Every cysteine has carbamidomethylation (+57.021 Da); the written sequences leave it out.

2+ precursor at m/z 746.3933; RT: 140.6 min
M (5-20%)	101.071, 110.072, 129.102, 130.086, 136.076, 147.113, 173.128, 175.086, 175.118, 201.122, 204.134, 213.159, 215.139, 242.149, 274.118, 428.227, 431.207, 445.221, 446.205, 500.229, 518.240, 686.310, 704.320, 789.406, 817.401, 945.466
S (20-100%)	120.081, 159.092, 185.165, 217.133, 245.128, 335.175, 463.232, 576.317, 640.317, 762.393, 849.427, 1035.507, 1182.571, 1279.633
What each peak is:
- 101.071: immonium Q
- 120.081: immonium F
- 129.102: y1-H2O
- 130.086: y1-NH3
- 147.113: y1
- 159.092: immonium W
- 185.165: a2
- 204.134: y2
- 213.159: b2
- 217.133: internal PF-CO
- 242.149: internal LQ
- 245.128: internal PF
- 274.118: internal WS
- 335.175: y3
- 428.227: internal WLQ
- 431.207: internal PFW
- 445.221: y4-H2O
- 446.205: y4-NH3
- 463.232: y4
- 518.240: internal PFWS
- 576.317: y5
- 640.317: y10++
- 704.320: internal PFWSW
- 762.393: y6
- 817.401: internal PFWSWL
- 849.427: y7
- 1035.507: y8
- 1182.571: y9
- 1279.633: y10
Suggested sequence: LVPFWSWLQMGK
ID confidence: 99%
PTMs: none
Elemental formula: C74H106N16O15S
Calculated monoisotopic mass: 1490.7744 Da
Bonds covered: 10 of 11
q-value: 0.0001
Protein match: Dolichyl-phosphate beta-glucosyltransferase (Alg5, Q9DB25)
Species: Mus musculus
Observed mass: 1490.772 Da

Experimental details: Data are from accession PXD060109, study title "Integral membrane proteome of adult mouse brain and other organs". Material from Mus musculus was analysed. Recorded for this sample: genotype: wild type; material: spleen; extract: integral membrane fraction (carbonate-extracted); time: adult. The protein sample was treated with trypsin for digestion.